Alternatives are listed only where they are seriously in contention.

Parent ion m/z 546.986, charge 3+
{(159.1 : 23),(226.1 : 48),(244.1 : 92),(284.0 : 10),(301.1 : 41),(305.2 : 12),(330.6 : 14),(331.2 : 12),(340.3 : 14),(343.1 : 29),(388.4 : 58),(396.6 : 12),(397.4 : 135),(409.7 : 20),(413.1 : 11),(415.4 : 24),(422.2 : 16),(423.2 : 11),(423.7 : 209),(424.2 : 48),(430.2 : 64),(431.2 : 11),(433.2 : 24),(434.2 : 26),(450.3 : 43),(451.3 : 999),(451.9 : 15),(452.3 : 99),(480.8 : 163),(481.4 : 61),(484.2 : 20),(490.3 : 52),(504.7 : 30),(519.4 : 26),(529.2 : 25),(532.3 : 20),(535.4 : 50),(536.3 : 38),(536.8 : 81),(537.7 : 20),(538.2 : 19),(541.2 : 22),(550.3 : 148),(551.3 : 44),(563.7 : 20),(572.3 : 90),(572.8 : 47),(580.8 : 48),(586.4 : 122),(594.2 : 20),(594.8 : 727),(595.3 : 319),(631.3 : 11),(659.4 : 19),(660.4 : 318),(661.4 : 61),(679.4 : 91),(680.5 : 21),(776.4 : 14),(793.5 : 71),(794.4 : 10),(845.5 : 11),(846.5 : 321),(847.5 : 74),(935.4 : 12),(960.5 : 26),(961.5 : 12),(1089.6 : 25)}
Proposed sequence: [TMTpro]-GANLWNEVK[TMTpro] (99%)
Elemental formula: C62[13C]14H121N15[15N]4O20; Calculated mass: 1637.9386 Da; Explained intensity: 66%; Backbone bonds with an ion: 6 of 8; Neutral mass: 1637.936 Da; Order not fixed by the main ion series: G1-A2, N3-L4
Interpreted peaks:
- 159.1: immonium W
- 226.1: y1++
- 397.4: y4++
- 423.7: b5++
- 433.2: b2
- 451.3: y1
- 480.8: b6++
- 490.3: y5++
- 519.4: a3
- 532.3: y2-H2O
- 550.3: y2
- 551.3: y2 isotope
- 594.8: b8++
- 660.4: b4
- 679.4: y3
- 680.5: y3 isotope
- 793.5: y4
- 794.4: y4 isotope
- 846.5: b5
- 847.5: b5 isotope
- 960.5: b6
- 961.5: b6 isotope
- 1089.6: b7

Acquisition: Species sampled: Streptomyces formicae. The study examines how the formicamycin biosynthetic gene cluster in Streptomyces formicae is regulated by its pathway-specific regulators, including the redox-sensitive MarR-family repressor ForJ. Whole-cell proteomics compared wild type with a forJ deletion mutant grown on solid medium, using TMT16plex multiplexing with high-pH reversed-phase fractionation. Digestion of the proteins employed trypsin. The fragmentation method was CID, and the measurements were made on Orbitrap Eclipse. Expect fragment mass errors of up to 0.5 m/z.